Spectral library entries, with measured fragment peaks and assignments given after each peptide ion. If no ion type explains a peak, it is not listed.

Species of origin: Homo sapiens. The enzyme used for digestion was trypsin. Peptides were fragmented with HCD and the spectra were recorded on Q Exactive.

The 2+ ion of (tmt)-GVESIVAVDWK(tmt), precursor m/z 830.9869
159.092 7 Imm-W
201.124 6 int. SI
230.170 100 cleaved tag
287.192 23 b1
358.265 21 a2
376.276 57 y1
386.261 19 b2
487.306 20 a3
515.304 33 b3
562.356 88 y2
574.339 10 a4
584.324 6 b4-H2O
602.335 47 b4
677.382 21 y3
687.424 20 a5
697.407 7 b5-H2O
715.421 39 b5
776.450 10 y4
814.488 37 b6
847.489 17 y5
885.525 32 b7
946.562 13 y6
984.593 12 b8
1099.621 42 b9
1146.667 9 y8
Match confidence: high

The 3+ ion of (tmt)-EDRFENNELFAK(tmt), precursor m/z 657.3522
120.081 21 Imm-F
230.170 100 cleaved tag
315.673 8 b3++
359.213 6 b1
376.275 66 y1
447.313 77 y2
474.239 16 b2
567.772 15 b7++
594.381 48 y3
613.315 12 b3-NH3
632.294 32 b8++
651.675 9 precursor-NH3+++
688.836 16 b9++
707.466 22 y4
760.381 14 b4-NH3
762.366 9 b10++
797.894 7 b11++
806.419 7 y11++
889.424 13 b5-NH3
906.459 17 b5
1003.468 9 b6-NH3
1246.558 6 b8-NH3
1263.576 12 b8
Match confidence: high

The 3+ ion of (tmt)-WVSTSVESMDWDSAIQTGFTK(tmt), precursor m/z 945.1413
120.081 11 Imm-F
159.092 84 Imm-W
191.085 7 int. SM-CO
212.103 7 int. QT-H2O
219.080 9 int. SM
230.113 6 int. QT
230.170 56 cleaved tag
242.150 7 int. IQ
247.075 7 int. MD
274.119 17 int. DW-CO
302.114 26 int. DW
334.107 18 int. SMD
376.276 60 y1
388.255 9 a1
416.250 40 b1
417.142 10 int. DWD
446.759 9 y6-H2O++
463.149 7 int. ESMD
477.324 74 y2
487.324 6 a2
515.318 43 b2
602.350 23 b3
624.393 38 y3
681.414 100 y4
685.389 12 b4-H2O
703.398 27 b4
762.438 6 a5
764.452 9 y5-H2O
772.420 37 b5-H2O
782.461 78 y5
790.430 59 b5
861.504 10 a6
871.487 26 b6-H2O
889.499 49 b6
892.509 12 y6-H2O
893.497 26 y6-NH3
910.520 48 y6
990.549 7 a7
1018.541 65 b7
1023.604 22 y7
1087.561 27 b8-H2O
1094.642 6 y8
1105.573 32 b8
1181.672 7 y9
1218.607 10 b9-H2O
1236.610 10 b9
1351.641 71 b10
1652.759 6 b12
Match confidence: high

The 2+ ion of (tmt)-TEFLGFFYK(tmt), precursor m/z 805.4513
120.081 35 Imm-F
136.076 9 Imm-Y
230.170 99 cleaved tag
331.218 8 b1
376.276 100 y1
432.266 8 a2
460.260 20 b2
539.341 10 y2
579.335 6 a3
607.330 13 b3
686.407 8 y3
692.417 6 a4
720.416 8 b4
777.438 12 b5
890.499 9 y5
896.508 6 a6
924.499 7 b6
Match confidence: high

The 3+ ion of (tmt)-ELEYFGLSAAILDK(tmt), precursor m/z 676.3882
120.081 52 Imm-F
136.076 23 Imm-Y
159.077 7 int. SA
183.113 10 int. LS-H2O
201.124 4 int. LS
230.114 6 int. SAA
230.170 46 cleaved tag
240.134 28 int. GLS-H2O
258.145 4 int. GLS
331.218 5 a1
359.213 12 b1
376.276 92 y1
444.301 4 a2
472.298 11 b2
491.303 68 y2
573.345 7 a3
586.381 4 y3-H2O
601.339 62 b3
604.387 75 y3
717.472 25 y4
736.407 10 a4
746.391 12 b4-H2O
764.403 98 b4
788.508 17 y5
859.547 5 y6
883.473 8 a5
911.472 46 b5
968.493 100 b6
1053.583 5 a7
1081.579 10 b7
1150.594 12 b8-H2O
1168.613 6 b8
1221.635 4 b9-H2O
1239.657 3 b9
1310.679 5 b10
Match confidence: high